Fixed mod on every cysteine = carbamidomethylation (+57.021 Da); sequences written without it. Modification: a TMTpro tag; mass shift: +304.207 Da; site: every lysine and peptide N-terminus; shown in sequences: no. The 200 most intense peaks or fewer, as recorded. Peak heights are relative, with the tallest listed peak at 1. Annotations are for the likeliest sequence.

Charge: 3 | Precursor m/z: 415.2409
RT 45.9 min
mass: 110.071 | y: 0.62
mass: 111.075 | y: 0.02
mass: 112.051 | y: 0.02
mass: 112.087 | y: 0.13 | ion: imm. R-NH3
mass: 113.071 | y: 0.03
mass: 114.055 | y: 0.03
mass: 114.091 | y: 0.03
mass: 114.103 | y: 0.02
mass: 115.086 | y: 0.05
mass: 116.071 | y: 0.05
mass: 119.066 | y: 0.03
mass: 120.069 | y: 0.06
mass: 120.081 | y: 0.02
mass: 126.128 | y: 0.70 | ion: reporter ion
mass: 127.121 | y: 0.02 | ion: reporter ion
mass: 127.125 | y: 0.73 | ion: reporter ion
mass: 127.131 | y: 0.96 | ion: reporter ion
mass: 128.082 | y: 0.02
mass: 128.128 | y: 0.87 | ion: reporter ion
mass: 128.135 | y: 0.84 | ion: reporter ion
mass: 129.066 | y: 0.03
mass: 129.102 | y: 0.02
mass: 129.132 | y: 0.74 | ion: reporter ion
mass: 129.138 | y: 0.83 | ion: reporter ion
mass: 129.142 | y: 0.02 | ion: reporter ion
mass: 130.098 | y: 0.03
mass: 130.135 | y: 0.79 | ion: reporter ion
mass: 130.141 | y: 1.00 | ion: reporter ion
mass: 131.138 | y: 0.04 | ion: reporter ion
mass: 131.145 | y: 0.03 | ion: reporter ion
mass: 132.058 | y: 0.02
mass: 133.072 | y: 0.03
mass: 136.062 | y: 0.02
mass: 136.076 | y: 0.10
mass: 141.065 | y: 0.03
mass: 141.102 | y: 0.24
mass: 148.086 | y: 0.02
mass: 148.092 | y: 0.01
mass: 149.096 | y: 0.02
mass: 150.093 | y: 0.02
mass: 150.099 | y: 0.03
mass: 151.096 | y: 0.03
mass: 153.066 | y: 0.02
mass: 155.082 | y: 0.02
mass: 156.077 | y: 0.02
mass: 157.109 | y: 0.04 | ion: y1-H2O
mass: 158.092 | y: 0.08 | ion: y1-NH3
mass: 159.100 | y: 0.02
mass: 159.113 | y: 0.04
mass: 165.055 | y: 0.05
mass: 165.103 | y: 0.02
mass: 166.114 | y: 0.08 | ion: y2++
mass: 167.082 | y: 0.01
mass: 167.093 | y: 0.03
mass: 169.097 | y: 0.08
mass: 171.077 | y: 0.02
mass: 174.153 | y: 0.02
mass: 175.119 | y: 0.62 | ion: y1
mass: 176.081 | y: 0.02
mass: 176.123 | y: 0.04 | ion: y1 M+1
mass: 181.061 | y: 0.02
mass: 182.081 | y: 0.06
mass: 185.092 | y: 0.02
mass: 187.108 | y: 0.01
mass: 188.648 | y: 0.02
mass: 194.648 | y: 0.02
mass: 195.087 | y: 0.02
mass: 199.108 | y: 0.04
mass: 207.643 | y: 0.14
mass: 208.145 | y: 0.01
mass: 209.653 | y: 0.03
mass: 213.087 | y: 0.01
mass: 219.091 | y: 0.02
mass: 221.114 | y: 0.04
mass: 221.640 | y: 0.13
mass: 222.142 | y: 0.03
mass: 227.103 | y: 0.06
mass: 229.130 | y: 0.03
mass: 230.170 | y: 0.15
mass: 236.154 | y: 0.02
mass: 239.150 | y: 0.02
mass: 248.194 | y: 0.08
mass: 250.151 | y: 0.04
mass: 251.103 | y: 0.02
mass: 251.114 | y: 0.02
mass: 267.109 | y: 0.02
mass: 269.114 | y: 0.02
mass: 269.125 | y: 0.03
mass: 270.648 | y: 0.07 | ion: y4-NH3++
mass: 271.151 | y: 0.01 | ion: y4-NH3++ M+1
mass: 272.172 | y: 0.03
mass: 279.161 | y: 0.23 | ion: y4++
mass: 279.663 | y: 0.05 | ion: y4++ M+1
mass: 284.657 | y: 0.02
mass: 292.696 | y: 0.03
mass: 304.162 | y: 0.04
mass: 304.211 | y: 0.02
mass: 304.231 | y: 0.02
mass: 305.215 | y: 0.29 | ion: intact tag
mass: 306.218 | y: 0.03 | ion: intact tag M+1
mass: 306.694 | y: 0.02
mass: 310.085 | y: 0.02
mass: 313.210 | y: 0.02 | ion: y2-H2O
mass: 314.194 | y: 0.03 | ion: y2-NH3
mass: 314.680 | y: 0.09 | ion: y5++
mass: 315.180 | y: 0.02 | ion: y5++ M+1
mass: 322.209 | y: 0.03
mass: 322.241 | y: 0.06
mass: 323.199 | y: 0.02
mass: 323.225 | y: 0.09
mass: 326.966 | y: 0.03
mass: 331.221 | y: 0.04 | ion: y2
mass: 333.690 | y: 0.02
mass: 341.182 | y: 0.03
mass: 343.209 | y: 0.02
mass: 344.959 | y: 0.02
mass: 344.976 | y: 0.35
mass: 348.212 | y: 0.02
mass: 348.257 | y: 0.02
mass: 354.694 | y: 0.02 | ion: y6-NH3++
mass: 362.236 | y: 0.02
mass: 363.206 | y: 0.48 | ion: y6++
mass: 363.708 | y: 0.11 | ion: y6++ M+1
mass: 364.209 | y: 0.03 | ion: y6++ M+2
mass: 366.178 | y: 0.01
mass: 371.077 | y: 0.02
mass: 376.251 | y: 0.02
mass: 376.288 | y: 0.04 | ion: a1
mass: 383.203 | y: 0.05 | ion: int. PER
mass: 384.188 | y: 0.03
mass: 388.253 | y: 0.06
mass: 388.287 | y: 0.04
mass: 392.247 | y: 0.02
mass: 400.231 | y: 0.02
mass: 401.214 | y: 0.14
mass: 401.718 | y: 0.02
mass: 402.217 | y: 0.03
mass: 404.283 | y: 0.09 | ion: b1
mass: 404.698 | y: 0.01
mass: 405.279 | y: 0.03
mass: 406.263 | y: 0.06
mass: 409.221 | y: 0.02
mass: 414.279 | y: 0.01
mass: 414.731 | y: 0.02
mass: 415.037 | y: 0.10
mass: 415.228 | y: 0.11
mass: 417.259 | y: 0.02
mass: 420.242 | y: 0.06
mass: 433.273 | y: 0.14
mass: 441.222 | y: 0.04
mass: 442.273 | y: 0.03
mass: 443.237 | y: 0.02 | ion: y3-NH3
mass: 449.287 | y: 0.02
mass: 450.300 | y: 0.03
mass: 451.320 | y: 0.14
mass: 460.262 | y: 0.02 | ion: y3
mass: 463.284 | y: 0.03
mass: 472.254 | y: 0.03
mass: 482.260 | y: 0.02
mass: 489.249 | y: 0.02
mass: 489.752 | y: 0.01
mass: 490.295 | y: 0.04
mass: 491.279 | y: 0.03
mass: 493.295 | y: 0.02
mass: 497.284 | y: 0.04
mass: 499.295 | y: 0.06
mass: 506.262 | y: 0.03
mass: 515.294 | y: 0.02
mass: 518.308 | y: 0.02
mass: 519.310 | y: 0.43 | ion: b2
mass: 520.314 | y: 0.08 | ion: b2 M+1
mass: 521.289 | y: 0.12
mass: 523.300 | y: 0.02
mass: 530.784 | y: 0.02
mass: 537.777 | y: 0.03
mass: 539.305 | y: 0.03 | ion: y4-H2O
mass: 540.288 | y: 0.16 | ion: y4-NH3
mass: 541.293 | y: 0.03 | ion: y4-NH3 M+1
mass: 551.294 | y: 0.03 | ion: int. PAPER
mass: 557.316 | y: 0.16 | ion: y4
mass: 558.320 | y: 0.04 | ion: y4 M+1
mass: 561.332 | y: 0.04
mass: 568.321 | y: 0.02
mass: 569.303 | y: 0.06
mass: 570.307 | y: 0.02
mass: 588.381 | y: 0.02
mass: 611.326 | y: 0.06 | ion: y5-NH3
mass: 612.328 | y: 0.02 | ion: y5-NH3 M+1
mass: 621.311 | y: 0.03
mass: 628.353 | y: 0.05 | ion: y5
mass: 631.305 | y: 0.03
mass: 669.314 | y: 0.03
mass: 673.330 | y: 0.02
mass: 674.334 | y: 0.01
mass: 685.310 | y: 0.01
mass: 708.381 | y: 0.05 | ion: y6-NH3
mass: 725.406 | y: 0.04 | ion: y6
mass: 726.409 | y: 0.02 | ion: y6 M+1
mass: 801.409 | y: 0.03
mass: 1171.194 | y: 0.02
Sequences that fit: {"VDPAPERR": "99%"}
Chemical formula: C47[13C]7H91N15[15N]2O16
Theoretical neutral mass: 1242.7005 Da
Precursor mass error: +0.3 ppm
Intensity explained: 65%
Bond coverage: 7 of 7
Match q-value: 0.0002
Protein match: Zinc finger protein 316 (ZNF316, A6NFI3)
Position in protein: 570-577
Species: Homo sapiens
Residues whose order the peaks leave open: none

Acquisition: Biological source: Homo sapiens. Enzyme: trypsin. Acquisition details: instrument Orbitrap Exploris 480, fragmentation HCD.